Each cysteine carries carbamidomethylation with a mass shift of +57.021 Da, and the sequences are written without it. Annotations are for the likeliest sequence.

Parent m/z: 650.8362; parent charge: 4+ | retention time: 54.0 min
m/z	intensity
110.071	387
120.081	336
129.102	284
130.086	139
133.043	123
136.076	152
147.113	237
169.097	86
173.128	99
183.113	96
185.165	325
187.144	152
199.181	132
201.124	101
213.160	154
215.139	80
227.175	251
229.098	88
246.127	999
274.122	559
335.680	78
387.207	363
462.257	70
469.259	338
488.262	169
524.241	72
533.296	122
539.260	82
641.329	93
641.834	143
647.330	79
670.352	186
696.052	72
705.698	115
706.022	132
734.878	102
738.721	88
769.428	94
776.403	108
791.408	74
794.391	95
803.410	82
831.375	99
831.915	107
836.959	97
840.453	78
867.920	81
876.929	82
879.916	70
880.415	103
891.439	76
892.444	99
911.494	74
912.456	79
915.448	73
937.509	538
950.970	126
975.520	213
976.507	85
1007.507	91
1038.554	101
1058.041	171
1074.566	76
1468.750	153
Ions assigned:
* 147.113 = y_1
* 462.257 = y_4
* 533.296 = y_5
* 670.352 = y_6
* 335.680 = y_6^2
* 769.428 = y_7
* 840.453 = y_8
* 937.509 = y_9
* 469.259 = y_9^2
* 1038.554 = y_10
* 1468.750 = y_14
* 734.878 = y_14^2
* 803.410 = y_15^2
* 915.448 = y_17^2
* 950.970 = y_18^2
* 1007.507 = y_19^2
* 1058.041 = y_20^2
* 705.698 = y_20^3
* 738.721 = y_21^3
* 776.403 = y_22^3
* 274.122 = b_2
* 387.207 = b_3
* 129.102 = y_1-H2O
* 130.086 = y_1-NH3
* 794.391 = y_15-H2O^2
* 641.834 = b_12-H2O^2
* 133.043 = a_1
* 246.127 = a_2
* 169.097 = int(PA)
* 173.128 = int(VT-CO)
* 183.113 = int(VT-H2O)
* 185.165 = int(LV-CO)
* 187.144 = int(TL-CO)
* 199.181 = int(LL-CO)
* 201.124 = int(VT)
* 213.160 = int(LV)
* 215.139 = int(TL)
* 227.175 = int(LL)
* 110.071 = Imm-H
* 120.081 = Imm-F
Call: CLLVTLASHHPADFTPAVHASLDK [99%]
Modified residues: only the fixed ones
Formula: C116H182N32O34S
Theoretical neutral mass: 2599.3217 Da
Cleavages seen: 16 of 23
Specificity: one end was not made by the enzyme
Order not shown by the fragments: C1-L2, S8-H9, P11-F14, S21-D23

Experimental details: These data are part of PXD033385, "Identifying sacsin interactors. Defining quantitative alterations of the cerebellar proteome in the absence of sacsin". Organisms in this study: Homo sapiens and Mus musculus. The sample: strain: C57BL/6; material: cerebellum; genotype: Sacs knockout; extract: whole tissue lysate (8 M urea); method: Orbitrap Exploris 480. Proteolysis: trypsin. Precursors were fragmented using HCD.